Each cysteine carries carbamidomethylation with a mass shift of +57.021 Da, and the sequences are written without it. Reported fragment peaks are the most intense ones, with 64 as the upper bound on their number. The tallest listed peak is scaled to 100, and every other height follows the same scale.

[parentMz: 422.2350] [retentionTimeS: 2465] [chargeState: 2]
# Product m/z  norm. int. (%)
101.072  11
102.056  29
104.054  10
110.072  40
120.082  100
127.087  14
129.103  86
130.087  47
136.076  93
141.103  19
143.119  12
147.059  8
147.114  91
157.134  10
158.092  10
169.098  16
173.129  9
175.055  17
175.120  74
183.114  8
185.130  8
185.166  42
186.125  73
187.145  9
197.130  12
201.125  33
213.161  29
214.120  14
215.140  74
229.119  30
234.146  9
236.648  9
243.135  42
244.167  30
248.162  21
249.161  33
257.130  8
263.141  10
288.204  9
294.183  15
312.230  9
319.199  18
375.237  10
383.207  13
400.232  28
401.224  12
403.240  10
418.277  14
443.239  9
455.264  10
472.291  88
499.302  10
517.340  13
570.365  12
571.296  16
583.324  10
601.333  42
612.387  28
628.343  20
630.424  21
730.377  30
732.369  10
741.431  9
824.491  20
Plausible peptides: {"LEEPSIR": "98%"}
PTMs: none
Molecular formula: C36H62N10O13
Matched intensity: 26%
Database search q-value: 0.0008
Precursor neutral mass: 842.455 Da
Fragment assignments: 102.056 immonium E, 158.092 y1-17, 175.120 y1, 215.140 a2, 236.648 y4^2, 243.135 b2, 288.204 y2, 375.237 y3, 455.264 y4-17, 472.291 y4, 583.324 y5-18, 601.333 y5, 730.377 y6

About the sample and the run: Organism: Candida albicans. Conditions of this sample: material: isolated mitochondria; extract: FASP trypsin digest. Protein cleavage by trypsin. Note that the data were acquired on LTQ Orbitrap Elite with HCD fragmentation.